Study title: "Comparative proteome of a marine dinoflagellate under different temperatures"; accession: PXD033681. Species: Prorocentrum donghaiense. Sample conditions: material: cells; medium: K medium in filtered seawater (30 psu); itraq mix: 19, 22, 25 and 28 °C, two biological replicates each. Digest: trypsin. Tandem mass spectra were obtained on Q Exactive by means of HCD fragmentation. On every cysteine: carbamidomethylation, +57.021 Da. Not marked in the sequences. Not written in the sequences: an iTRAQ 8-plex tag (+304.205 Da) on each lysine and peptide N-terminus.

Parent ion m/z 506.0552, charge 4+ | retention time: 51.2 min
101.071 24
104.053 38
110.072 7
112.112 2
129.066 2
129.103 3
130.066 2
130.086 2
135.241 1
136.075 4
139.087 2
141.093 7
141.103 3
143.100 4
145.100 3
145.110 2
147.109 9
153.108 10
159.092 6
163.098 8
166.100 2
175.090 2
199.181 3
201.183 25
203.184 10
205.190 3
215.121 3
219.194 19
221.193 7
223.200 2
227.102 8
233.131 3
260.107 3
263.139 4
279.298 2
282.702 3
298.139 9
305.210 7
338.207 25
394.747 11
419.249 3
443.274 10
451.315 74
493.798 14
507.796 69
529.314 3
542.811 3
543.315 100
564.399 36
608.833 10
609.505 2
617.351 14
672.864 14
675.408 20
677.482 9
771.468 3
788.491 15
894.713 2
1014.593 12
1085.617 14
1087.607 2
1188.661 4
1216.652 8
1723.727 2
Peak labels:
| m/z | ion |
|---|---|
| 451.32 | y1 |
| 564.40 | y2 |
| 282.70 | y2++ |
| 677.48 | y3 |
| 617.35 | y8++ |
| 675.41 | b3 |
| 338.21 | b3++ |
| 788.49 | b4 |
| 394.75 | b4++ |
| 443.27 | b5++ |
| 1014.59 | b6 |
| 507.80 | b6++ |
| 1085.62 | b7 |
| 543.32 | b7++ |
| 1216.65 | b8 |
| 608.83 | b8++ |
| 672.86 | b9++ |
| 771.47 | b4-NH3 |
| 1188.66 | a8 |
| 227.10 | internal-PE |
| 260.11 | internal-MQ |
| 298.14 | internal-PEA |
| 101.07 | Q immonium |
| 104.05 | M immonium |
| 305.21 | cleaved tag |
Sequence: RVDLPEAMQILK (99%)
Modifications: only the fixed ones
Elemental formula: C76[13C]14H157N23[15N]2O24S
Calculated mass: 2020.1964 Da
Precursor error: -2.3 ppm
Share of listed intensity explained: 74%
Backbone bonds with an ion: 9 of 11
Observed mass: 2020.192 Da
Residues the ladder does not order: R1-D3